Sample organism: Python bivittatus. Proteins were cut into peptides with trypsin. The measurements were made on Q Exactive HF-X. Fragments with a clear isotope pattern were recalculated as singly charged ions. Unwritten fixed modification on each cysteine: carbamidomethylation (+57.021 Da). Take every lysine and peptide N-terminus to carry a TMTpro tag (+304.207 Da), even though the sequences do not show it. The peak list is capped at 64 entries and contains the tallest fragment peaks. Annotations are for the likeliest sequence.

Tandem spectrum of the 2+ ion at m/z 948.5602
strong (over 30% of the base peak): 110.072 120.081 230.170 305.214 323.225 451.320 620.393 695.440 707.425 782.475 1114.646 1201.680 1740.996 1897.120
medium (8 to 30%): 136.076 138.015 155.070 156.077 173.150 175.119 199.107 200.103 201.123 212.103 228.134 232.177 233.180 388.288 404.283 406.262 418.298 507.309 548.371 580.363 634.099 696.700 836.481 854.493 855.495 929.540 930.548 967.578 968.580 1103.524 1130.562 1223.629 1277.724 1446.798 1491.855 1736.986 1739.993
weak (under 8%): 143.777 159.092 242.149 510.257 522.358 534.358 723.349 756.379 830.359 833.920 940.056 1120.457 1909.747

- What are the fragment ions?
  451.32 -> y1, 695.44 -> y3, 782.48 -> y4, 929.54 -> y5, 406.26 -> b1, 507.31 -> b2, 620.39 -> b3, 707.43 -> b4, 854.49 -> b5, 967.58 -> b6, 1114.65 -> b7, 1201.68 -> b8, 836.48 -> b5-H2O, 201.12 -> internal LS, 120.08 -> immonium F, 305.21 -> whole tag, 930.55 -> y5 iso1, 968.58 -> b6 iso1

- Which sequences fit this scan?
  TTLSFLFSPFK, probability 0.99